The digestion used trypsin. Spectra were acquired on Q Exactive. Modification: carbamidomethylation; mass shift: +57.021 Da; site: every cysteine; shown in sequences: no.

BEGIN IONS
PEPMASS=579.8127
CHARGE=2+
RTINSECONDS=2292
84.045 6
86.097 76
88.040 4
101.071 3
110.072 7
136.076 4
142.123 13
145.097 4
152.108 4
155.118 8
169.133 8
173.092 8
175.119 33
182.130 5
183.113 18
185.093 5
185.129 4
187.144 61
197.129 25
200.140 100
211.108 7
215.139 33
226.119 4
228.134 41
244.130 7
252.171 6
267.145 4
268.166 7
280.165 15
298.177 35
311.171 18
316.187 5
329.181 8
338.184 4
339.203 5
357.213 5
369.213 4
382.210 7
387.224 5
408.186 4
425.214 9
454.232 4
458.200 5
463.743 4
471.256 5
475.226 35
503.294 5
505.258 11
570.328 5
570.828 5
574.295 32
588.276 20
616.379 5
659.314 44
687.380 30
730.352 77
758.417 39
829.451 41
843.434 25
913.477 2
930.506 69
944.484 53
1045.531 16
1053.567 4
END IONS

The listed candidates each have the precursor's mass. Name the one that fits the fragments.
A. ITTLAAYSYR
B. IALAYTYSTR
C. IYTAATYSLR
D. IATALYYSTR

Candidate A, ITTLAAYSYR. b and y ions that find a matching peak: 11 for A, 3 for B, 2 for C and 4 for D.

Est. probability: 99%
Peak assignments: immonium L/I at 86.10 | immonium Y at 136.08 | y1 at 175.12 | int(LA) at 185.13 | a2 at 187.14 | b2-H2O at 197.13 | b2 at 215.14 | b3-H2O at 298.18 | b3 at 316.19 | y2 at 338.18 | int(TLAA) at 357.21 | int(TTLA) at 387.22 | y3-NH3 at 408.19 | y3 at 425.21 | y8-H2O(2+) at 463.74 | y4 at 588.28 | y5 at 659.31 | y6 at 730.35 | y7 at 843.43 | y8 at 944.48 | y9 at 1045.53